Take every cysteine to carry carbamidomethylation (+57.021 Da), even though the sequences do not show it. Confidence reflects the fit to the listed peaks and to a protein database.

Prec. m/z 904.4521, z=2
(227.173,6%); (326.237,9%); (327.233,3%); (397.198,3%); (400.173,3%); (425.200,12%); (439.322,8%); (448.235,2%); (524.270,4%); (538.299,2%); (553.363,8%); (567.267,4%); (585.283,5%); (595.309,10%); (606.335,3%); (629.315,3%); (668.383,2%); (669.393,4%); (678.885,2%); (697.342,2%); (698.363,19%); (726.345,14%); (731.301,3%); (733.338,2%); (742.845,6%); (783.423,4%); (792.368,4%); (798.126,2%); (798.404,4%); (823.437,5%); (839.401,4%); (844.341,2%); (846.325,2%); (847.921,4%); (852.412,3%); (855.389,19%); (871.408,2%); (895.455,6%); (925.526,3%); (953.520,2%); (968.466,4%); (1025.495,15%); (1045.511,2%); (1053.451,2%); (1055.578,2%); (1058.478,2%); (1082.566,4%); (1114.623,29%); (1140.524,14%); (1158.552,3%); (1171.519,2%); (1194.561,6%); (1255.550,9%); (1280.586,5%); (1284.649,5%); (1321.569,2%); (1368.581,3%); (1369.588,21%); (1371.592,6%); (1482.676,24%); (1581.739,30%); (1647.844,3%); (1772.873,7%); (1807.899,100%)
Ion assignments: 425.200 is y3 | 524.270 is y4 | 595.309 is y5 | 726.345 is y6 | 855.389 is y7 | 968.466 is y8 | 1025.495 is y9 | 1140.524 is y10 | 1255.550 is y11 | 1369.588 is y12 | 1482.676 is y13 | 1581.739 is y14 | 847.921 is y15 2+ | 227.173 is b2 | 439.322 is b4 | 553.363 is b5 | 783.423 is b7 | 953.520 is b9 | 1082.566 is b10 | 1284.649 is b12 | 733.338 is y13-NH3 2+ | 839.401 is y15-NH3 2+ | 925.526 is a9 | 895.455 is parent-H2O 2+ | 1807.899 is parent
What it could be:
  ILVINDDGLEMAVDYK (99%)
Formula: C80H130N18O27S | Precursor error: -9.8 ppm | Intensity explained: 66% | Protein: Translation initiation factor 5A-like N-terminal domain-containing protein (PDIGIT_LOCUS13997, A0A9W4UTE0) | Position in protein: 497-512

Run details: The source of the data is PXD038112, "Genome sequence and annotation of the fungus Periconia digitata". The biological source of the sample is Periconia digitata. For digestion, trypsin was used. Measurements were performed with timsTOF Pro as the instrument.